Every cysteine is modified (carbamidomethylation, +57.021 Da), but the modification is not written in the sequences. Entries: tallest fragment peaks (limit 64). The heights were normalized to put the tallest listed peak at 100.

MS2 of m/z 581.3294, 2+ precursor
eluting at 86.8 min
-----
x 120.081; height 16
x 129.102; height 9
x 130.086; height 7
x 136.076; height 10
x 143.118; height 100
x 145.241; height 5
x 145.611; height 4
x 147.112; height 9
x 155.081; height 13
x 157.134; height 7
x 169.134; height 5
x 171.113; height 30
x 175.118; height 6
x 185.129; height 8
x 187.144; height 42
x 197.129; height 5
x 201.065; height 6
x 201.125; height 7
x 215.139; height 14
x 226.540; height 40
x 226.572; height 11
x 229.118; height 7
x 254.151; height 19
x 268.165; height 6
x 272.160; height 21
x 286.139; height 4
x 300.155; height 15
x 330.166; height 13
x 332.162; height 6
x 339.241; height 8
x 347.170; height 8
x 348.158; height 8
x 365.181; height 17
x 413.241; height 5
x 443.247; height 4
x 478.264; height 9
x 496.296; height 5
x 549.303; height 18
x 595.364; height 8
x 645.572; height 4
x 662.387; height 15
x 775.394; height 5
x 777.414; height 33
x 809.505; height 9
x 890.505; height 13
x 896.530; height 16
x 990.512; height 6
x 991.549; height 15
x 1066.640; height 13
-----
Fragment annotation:
m/z 147.11: y1
m/z 365.18: y2
m/z 478.26: y3
m/z 549.30: y4
m/z 662.39: y5
m/z 777.41: y6
m/z 890.51: y7
m/z 991.55: y8
m/z 171.11: b2
m/z 272.16: b3
m/z 129.10: y1-H2O
m/z 130.09: y1-NH3
m/z 347.17: y2-H2O
m/z 348.16: y2-NH3
m/z 254.15: b3-H2O
m/z 143.12: a2
m/z 157.13: int(IA-CO)
m/z 185.13: int(IA)
m/z 187.14: int(IT-CO)
m/z 197.13: int(IT-H2O)
m/z 201.13: int(ID-CO)
m/z 215.14: int(IT)
m/z 229.12: int(ID)
m/z 300.16: int(DIA)
m/z 330.17: int(TID)
m/z 332.16: int(LW[Dioxidation])
m/z 413.24: int(IDIA)
m/z 443.25: int(ITID)
Likeliest peptide: GITIDIALW[Dioxidation]K
How sure: fairly high
Molecular formula: C54H88N12O16 | Calculated monoisotopic mass: 1160.6441 Da | Precursor mass error: +0.1 ppm | Bond coverage: 8 of 9 | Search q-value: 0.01

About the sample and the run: Organism(s): Fomitopsis pinicola. The proteins underwent trypsin digestion. MS/MS acquired on Orbitrap Exploris 480.